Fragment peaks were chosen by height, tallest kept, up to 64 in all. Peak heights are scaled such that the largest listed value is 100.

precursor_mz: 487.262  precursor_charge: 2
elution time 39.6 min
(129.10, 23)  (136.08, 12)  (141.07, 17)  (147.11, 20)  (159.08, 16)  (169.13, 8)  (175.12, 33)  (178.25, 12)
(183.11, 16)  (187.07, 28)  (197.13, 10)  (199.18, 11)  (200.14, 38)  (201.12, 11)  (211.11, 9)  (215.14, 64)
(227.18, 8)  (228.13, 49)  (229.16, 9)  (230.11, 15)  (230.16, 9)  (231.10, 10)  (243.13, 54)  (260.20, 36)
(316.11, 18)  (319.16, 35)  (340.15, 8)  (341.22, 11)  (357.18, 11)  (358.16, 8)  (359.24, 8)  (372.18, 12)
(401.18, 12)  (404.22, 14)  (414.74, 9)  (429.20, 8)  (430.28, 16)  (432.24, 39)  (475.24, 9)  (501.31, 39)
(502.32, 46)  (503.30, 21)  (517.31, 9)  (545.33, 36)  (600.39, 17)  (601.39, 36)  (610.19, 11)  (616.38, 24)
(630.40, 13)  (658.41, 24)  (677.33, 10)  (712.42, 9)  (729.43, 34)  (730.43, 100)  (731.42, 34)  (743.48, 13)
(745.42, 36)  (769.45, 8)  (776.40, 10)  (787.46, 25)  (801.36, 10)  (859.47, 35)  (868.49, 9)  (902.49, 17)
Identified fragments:
* 129.10 = y1-H2O
* 147.11 = y1
* 159.08 = a2
* 187.07 = b2
* 316.11 = b3
* 319.16 = y3
* 340.15 = int DEL-H2O
* 358.16 = int DEL
* 429.20 = b4
* 432.24 = y4
* 545.33 = y5
* 658.41 = y6
* 769.45 = y7-H2O
* 787.46 = y7
* 902.49 = y8
Peptide: ADELIIGDK - probable
Share of listed intensity explained: 23% | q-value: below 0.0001 | Neutral mass: 972.509 Da | Residues whose order the peaks leave open: G7-D8
Apparently also in the isolation window: LEEVAAALR, charge 2, m/z 486.28; its peaks: y1 175.12, b2 243.13, y3 359.24, b3 372.18, y4 430.28, y5 501.31, y6 600.39, y7 729.43

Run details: The sample comes from Moorella thermoacetica ATCC 39073. Sample details: strain: ATCC 39073. Proteolytic enzyme: trypsin. Instrument: Orbitrap Fusion Lumos; fragmentation: HCD.